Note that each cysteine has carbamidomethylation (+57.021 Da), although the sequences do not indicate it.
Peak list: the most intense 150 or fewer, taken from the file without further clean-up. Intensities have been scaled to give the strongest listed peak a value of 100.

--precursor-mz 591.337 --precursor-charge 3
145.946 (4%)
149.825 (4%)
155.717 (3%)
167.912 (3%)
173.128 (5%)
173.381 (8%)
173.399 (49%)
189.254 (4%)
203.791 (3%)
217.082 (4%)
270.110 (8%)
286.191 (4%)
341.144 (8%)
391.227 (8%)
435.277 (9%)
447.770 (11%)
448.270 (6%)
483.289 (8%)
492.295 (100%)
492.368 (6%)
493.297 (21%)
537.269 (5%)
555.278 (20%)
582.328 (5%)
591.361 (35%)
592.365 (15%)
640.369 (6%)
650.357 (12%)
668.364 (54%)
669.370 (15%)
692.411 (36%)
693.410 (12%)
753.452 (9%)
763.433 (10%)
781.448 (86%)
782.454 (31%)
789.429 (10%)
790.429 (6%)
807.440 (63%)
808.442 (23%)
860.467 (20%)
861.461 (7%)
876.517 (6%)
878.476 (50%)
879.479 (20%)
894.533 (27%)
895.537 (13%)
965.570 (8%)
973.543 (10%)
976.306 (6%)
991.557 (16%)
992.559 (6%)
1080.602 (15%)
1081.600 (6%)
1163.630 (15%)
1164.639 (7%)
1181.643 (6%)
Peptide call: LPGGETILLADTVGFIR
Est. probability: 0.95
Protein: GTPase HflX (hflX, A0A0D8FWB6)
Protein positions: 245-261
Fragment annotation: 217.082 int. DT; 341.144 int. PGGE; 435.277 y3; 492.295 y4; 493.297 y4 13C; 537.269 b6-H2O; 555.278 b6; 640.369 a7; 650.357 b7-H2O; 668.364 b7; 669.370 b7 13C; 692.411 y6; 693.410 y6 13C; 753.452 a8; 763.433 b8-H2O; 781.448 b8; 782.454 b8 13C; 789.429 y7-H2O; 790.429 y7-H2O 13C; 807.440 y7; 808.442 y7 13C; 860.467 y8-H2O; 876.517 b9-H2O; 878.476 y8; 879.479 y8 13C; 894.533 b9; 895.537 b9 13C; 965.570 b10; 973.543 y9-H2O; 991.557 y9; 992.559 y9 13C; 1080.602 b11; 1081.600 b11 13C; 1163.630 b12-H2O; 1164.639 b12-H2O 13C; 1181.643 b12

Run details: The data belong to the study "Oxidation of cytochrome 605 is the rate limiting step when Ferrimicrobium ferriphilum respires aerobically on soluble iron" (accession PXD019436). Taxon: Ferrimicrobium acidiphilum DSM 19497. Sample details: run type: fraction series; strain: DSM 19497; material: cells; fraction: basic reverse phase fraction 02. The proteins had been digested by trypsin. Instrument = Orbitrap Fusion; fragmentation = HCD.